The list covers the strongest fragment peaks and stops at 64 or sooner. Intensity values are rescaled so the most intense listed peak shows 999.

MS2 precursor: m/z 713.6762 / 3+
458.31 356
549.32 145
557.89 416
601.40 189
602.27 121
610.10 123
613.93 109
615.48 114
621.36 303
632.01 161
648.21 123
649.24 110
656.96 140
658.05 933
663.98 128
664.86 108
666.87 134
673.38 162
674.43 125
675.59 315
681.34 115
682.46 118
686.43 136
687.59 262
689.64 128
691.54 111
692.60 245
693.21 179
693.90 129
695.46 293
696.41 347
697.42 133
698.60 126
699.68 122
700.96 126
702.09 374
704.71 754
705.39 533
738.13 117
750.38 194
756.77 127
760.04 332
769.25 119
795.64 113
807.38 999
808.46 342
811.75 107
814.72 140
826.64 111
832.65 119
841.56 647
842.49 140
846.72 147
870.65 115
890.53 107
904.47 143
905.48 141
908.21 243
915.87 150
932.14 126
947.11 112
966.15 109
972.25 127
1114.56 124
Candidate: C(cam)AEQIATLC(cam)ATLGEYPSVR 0.90
Modified residues: carbamidomethylation on C1 and carbamidomethylation on C9 | Formula: C90H147N25O31S2 | Neutral mass: 2138.007 Da
Peak identities: [(807.38, "y7"), (658.05, "b12-H2O 2+"), (841.56, "b15 2+"), (458.31, "y4"), (808.46, "y7 M+1"), (760.04, "b14 2+"), (621.36, "y5"), (695.46, "b13 2+"), (750.38, "y6"), (673.38, "b6"), (666.87, "b12 2+")]

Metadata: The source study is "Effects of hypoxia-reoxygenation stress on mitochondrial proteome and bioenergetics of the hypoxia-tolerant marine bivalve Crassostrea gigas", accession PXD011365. The sample comes from Magallana gigas. Conditions of this sample: material: gill mitochondria; extract: phosphoprotein-enriched mitochondrial proteins. Digestion protease: trypsin. Fragments were measured at unit resolution, so match them within 0.5 m/z.